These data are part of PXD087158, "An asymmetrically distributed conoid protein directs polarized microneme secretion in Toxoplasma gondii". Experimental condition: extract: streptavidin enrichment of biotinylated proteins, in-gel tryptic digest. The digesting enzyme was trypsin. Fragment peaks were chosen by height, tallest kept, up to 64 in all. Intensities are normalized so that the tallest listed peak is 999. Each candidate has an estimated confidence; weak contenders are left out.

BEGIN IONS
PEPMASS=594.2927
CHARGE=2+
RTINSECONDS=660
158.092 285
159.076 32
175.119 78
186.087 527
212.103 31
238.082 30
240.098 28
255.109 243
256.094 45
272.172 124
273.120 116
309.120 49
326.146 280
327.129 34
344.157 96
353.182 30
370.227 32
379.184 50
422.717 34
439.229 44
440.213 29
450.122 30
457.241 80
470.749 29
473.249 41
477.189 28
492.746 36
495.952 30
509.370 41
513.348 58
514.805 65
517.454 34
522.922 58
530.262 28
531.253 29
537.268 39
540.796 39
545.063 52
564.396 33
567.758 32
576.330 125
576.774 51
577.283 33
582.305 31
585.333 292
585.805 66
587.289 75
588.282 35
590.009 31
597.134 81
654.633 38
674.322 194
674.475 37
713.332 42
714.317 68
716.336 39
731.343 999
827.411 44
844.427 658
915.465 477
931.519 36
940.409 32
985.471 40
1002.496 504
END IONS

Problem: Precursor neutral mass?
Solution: It comes to 1186.571 Da, via (m/z − 1.00728) × 2.

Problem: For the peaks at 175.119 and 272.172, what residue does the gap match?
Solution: Measured gap 97.053 versus residue mass 97.053: a match to proline (P).

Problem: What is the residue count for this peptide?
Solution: 12 residues.

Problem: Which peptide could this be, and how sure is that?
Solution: NASALGSNSNPR
Confidence: 99%

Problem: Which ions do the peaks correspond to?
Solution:
m/z 158.09: a2
m/z 159.08: int AS
m/z 175.12: y1
m/z 186.09: b2
m/z 212.10: int NP
m/z 255.11: b3-H2O
m/z 256.09: b3-NH3
m/z 272.17: y2
m/z 273.12: b3
m/z 326.15: b4-H2O
m/z 327.13: b4-NH3
m/z 344.16: b4
m/z 422.72: y8 2+
m/z 439.23: b5-H2O
m/z 440.21: b5-NH3
m/z 457.24: b5
m/z 473.25: y4
m/z 492.75: y10-H2O 2+
m/z 537.27: y11 2+
m/z 587.29: y5
m/z 674.32: y6
m/z 713.33: y7-H2O
m/z 714.32: y7-NH3
m/z 731.34: y7
m/z 844.43: y8
m/z 915.47: y9
m/z 985.47: y10-NH3
m/z 1002.50: y10